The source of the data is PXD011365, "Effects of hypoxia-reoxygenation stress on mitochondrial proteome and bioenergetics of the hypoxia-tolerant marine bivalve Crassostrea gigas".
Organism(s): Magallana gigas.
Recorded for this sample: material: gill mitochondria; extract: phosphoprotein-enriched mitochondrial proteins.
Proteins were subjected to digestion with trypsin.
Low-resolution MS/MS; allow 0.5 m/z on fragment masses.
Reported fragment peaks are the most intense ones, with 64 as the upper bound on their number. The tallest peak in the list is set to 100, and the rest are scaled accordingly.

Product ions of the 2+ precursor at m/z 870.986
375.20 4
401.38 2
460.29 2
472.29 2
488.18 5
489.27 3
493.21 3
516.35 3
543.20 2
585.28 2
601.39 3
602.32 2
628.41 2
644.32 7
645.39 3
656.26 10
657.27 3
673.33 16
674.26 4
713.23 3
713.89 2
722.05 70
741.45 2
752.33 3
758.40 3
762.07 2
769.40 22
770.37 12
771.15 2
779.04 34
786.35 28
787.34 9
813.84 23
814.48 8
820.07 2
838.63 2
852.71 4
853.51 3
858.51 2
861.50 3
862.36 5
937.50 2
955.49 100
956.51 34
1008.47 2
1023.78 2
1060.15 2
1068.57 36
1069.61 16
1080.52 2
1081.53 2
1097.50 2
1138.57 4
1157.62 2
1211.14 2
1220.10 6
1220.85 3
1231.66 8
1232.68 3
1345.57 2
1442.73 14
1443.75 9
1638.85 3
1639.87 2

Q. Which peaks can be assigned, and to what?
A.
- y_3, 401.38
- b_5-NH3, 493.21
- y_4, 516.35
- y_5, 644.32
- b_6-NH3, 656.26
- b_6-NH3 13C, 657.27
- b_6 or y_11^2+, 673.33
- y_12^2+, 722.05
- a_7, 758.40
- b_7-NH3, 769.40
- b_7-NH3 13C, 770.37
- y_13^2+, 779.04
- b_7, 786.35
- b_7 13C, 787.34
- y_14^2+, 814.48
- y_8-H2O, 937.50
- y_8, 955.49
- y_8 13C, 956.51
- y_9, 1068.57
- y_9 13C, 1069.61
- b_10-NH3, 1080.52
- b_10, 1097.50
- y_10, 1231.66
- y_10 13C, 1232.68
- y_12, 1442.73
- y_12 13C, 1443.75

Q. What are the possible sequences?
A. IANPNYLPTLQDILR (prob. 99%)